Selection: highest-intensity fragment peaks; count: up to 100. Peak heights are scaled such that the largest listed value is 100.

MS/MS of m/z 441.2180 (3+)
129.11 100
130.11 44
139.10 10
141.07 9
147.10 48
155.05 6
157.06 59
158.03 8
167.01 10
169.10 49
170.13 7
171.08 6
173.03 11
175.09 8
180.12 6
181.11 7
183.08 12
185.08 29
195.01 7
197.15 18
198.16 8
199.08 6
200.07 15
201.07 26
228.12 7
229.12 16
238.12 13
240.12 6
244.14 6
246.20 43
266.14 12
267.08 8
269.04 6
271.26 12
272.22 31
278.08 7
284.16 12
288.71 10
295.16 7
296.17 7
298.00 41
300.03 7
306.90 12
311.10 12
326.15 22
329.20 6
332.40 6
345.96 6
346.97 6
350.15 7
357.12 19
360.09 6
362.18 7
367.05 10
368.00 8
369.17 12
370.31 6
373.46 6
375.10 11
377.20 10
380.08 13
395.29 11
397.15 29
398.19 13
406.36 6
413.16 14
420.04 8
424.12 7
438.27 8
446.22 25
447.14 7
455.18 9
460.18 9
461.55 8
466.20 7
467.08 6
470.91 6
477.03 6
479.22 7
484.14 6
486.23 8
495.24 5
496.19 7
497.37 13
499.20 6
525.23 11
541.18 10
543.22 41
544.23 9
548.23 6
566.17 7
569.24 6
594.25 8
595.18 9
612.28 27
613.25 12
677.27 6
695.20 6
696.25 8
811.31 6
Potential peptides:
1. SPVEAKS[Phospho]PAEVK (prob. 0.99)
Mass error: -0.4 ppm; Share of listed intensity explained: 42%; Bond coverage: 10 of 11; Protein match: Neurofilament heavy polypeptide (Nefh, P16884); Observed mass: 1320.632 Da
What each peak is:
129.11 → y1-H2O+
147.10 → y1+
157.06 → a2+
167.01 → b2-H2O+
185.08 → b2+
228.12 → y2-H2O+
229.12 → y2-NH3+
246.20 → y2+
266.14 → b3-H2O+
272.22 → y5++
284.16 → b3+
306.90 → b6++ or y6-H3PO4++
375.10 → y3+
413.16 → b4+
446.22 → y4+
447.14 → y4+ isotope
455.18 → y8++
466.20 → b5-H2O+
484.14 → b5+
525.23 → y5-H2O+
543.22 → y5+
544.23 → y5+ isotope
594.25 → b6-H2O+
612.28 → b6+
613.25 → b6+ isotope

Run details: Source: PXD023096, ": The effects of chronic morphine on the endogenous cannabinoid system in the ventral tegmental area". Organism: Rattus norvegicus. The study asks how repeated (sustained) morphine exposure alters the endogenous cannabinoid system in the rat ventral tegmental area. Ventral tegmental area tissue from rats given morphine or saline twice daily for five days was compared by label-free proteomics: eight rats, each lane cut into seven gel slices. The spectra were recorded on Orbitrap Fusion Lumos. Fragment m/z values are accurate only to about 0.5.